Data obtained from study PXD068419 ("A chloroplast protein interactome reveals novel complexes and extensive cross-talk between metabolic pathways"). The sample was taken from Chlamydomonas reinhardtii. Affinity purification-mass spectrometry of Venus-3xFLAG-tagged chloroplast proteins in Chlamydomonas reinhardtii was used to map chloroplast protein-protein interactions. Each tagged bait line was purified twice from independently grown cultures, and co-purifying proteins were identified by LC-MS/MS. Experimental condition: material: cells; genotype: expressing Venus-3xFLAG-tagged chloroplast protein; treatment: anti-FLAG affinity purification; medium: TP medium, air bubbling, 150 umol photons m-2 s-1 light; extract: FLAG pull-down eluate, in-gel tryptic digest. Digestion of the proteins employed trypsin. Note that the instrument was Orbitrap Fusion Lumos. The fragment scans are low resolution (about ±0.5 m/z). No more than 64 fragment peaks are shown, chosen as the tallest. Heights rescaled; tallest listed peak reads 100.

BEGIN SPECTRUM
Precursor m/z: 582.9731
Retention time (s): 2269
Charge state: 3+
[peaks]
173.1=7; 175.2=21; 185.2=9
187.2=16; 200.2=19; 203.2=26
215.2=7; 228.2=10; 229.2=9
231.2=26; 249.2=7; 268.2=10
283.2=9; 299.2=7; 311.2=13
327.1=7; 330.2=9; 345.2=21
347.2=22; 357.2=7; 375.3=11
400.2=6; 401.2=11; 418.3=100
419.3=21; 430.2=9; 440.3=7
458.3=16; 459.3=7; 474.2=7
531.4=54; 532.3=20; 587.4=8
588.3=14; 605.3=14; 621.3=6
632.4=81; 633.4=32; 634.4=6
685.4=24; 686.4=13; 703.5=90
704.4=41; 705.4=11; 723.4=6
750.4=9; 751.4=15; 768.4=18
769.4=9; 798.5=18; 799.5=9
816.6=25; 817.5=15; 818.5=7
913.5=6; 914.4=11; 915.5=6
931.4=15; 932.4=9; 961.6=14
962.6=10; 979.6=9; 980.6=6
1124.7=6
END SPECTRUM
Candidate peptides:
1) TENIFYYLATIATAR | secure
Calculated monoisotopic mass: 1745.8988 Da | Share of listed intensity explained: 83% | Bonds covered: 12 of 14 | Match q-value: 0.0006 | Taxon: Chlamydomonas reinhardtii | Order taken from the database: T1-E2, T13-A14
Assignments: y4 418.3, y7 703.5, y6 632.4, y5 531.4, y7 iso1 704.4, y6 iso1 633.4, b2 231.2, a2 203.2, y8 816.6, y7-18 685.4, y3 347.2, y4 iso1 419.3, y1 175.2, b3 345.2, y5 iso1 532.3, y8-18 798.5, b6 768.4, b4 458.3, y8 iso1 817.5, b7 931.4, b13(2+) or b6-17 751.4, b5-17 588.3, b5 605.3, y9-18 961.6, y7-18 iso1 686.4, y4-17 401.2, b7-17 914.4, y9-18 iso1 962.6, y2-18 228.2, b6-18 750.4, b7 iso1 932.4, y3-17 330.2, y9 979.6, b6 iso1 769.4, y8-18 iso1 799.5, b5-18 587.4, b3(2+) 173.1, b3-18 327.1, b4-18 440.3, y9 iso1 980.6, y10-18 1124.7, b7-17 iso1 915.5, b7-18 913.5